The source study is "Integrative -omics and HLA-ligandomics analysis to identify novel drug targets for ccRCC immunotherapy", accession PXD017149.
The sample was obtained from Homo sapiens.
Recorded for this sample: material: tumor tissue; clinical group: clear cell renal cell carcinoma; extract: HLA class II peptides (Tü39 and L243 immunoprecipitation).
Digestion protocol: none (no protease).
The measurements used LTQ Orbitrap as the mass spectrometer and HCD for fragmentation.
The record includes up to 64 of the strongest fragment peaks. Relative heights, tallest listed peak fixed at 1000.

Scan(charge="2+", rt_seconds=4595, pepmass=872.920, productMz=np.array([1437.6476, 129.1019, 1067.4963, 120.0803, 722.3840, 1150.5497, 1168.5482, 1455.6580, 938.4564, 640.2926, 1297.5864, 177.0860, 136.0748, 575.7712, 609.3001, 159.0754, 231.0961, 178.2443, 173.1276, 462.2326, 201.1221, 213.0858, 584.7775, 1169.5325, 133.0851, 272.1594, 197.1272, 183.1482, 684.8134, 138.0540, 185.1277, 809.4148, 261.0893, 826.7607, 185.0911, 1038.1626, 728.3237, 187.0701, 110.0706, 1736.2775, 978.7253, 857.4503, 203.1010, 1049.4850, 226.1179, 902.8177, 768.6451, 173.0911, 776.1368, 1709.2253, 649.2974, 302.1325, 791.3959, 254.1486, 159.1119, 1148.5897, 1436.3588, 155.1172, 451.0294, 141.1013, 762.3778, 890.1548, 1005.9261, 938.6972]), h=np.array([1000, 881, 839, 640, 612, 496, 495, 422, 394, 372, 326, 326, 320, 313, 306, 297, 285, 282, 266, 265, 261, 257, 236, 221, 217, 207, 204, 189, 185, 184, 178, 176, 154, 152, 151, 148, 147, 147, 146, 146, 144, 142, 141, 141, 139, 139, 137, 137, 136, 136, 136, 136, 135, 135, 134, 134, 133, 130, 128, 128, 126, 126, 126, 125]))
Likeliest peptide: KAFDFLSEETEASLAS (confident, 99%)
Mods: none | Explained intensity: 57% | Backbone bonds with an ion: 11 of 15 | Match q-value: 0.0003 | Organism: Homo sapiens | Precursor neutral mass: 1743.825 Da | Order not shown by the fragments: K1-D4, A15-S16
What each peak is: 177.0860 = y2, 462.2326 = b4, 609.3001 = b5, 722.3840 = b6, 809.4148 = b7, 938.4564 = b8, 1067.4963 = b9, 1168.5482 = b10, 584.7775 = b10++, 1297.5864 = b11, 649.2974 = b11++, 684.8134 = b12++, 1455.6580 = b13, 159.0754 = y2-H2O, 272.1594 = y3-H2O, 1049.4850 = b9-H2O, 575.7712 = b10-H2O++, 640.2926 = b11-H2O++, 1437.6476 = b13-H2O, 173.1276 = internal LS-CO, 185.1277 = internal LA, 201.1221 = internal LS, 203.1010 = internal ET-CO, 213.0858 = internal ET-H2O, 231.0961 = internal ET, 302.1325 = internal TEA, 120.0803 = immonium F